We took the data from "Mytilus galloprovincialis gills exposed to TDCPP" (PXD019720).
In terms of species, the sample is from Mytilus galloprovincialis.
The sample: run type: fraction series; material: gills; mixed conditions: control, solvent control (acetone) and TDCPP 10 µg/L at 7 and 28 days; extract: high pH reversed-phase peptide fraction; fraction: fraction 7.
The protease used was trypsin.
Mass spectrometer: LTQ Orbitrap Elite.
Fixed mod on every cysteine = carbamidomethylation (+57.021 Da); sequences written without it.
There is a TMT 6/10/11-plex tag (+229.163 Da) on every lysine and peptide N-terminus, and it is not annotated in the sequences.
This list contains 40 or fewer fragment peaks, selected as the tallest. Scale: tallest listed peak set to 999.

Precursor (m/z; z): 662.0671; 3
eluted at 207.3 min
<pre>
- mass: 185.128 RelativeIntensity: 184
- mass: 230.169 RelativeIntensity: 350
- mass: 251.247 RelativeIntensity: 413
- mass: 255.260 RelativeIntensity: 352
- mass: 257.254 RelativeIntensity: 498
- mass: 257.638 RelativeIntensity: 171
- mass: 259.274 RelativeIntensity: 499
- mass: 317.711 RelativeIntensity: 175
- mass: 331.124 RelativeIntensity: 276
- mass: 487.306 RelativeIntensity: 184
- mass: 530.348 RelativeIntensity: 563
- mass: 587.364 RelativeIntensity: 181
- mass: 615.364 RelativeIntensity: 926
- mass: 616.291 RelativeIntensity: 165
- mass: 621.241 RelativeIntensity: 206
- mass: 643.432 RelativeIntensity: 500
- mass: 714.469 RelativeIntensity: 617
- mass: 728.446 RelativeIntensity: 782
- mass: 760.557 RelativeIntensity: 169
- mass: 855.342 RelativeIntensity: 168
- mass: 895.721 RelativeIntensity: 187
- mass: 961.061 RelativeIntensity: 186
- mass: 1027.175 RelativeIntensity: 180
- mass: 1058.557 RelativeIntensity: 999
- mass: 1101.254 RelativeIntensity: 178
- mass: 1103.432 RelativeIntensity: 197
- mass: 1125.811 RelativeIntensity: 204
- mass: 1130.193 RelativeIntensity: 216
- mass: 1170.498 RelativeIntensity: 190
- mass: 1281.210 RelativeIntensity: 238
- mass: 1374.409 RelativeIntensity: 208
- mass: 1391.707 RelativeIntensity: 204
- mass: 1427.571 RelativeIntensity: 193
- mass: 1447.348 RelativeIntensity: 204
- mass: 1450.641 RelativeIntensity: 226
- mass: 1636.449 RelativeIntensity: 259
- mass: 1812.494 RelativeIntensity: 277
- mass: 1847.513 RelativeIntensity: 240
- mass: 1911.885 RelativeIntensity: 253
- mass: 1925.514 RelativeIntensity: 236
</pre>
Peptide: GLSQISQDVLALAT[-18.0106]K
Estimated probability: 90%
Lower-ranked matches: none close
Elemental formula: C83[13C]8H156N20[15N]2O26 | Calculated monoisotopic mass: 1983.1770 Da | Explained intensity: 42% | Cleavages seen: 7 of 14 | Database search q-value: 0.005 | Source protein: Acetyltransferase component of pyruvate dehydrogenase complex (MGAL_10B087080, A0A8B6D7A5) | Organism: Mytilus galloprovincialis | Stretches of unproven order: G1-S3, S6-D8, V9-L10, A13-K15
What each peak is: intact tag at 230.169, int SQD at 331.124, b3 at 487.306, y3 at 530.348, b4 at 615.364, y4 at 643.432, y5 at 714.469, b5 at 728.446, b8 at 1058.557